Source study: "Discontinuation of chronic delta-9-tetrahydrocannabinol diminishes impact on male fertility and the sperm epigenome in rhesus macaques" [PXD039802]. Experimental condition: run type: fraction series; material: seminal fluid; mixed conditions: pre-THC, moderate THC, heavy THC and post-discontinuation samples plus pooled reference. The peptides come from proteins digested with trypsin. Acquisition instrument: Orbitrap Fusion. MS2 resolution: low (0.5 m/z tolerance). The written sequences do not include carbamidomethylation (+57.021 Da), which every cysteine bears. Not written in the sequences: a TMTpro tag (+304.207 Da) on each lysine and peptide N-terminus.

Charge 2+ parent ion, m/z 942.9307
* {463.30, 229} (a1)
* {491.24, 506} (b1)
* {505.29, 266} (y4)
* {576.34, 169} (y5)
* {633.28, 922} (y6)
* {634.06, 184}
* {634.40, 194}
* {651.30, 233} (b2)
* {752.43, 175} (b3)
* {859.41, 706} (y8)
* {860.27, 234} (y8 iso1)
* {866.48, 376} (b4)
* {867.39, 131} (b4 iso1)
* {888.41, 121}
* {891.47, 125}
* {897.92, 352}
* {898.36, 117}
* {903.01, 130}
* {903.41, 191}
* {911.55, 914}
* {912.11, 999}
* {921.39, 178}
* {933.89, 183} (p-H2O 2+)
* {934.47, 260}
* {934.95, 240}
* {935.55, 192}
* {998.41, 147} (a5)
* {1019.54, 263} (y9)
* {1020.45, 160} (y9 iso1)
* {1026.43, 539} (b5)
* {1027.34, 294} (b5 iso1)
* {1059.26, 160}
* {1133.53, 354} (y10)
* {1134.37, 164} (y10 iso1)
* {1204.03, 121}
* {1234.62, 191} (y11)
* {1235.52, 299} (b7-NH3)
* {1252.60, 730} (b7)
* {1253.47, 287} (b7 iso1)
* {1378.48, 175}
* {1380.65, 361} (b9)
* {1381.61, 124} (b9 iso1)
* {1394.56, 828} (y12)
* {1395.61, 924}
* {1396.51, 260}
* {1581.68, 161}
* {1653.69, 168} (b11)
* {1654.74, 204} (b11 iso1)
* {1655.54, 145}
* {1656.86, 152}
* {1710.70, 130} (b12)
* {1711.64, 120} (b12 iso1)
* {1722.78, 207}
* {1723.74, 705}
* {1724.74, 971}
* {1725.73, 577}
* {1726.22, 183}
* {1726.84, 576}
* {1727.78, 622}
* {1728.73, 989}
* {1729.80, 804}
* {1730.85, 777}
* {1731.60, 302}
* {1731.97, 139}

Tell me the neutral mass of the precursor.
Result 1883.847 Da; calc: (m/z − 1.00728) × 2.

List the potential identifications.
WCTNCPEGACIGR [0.99]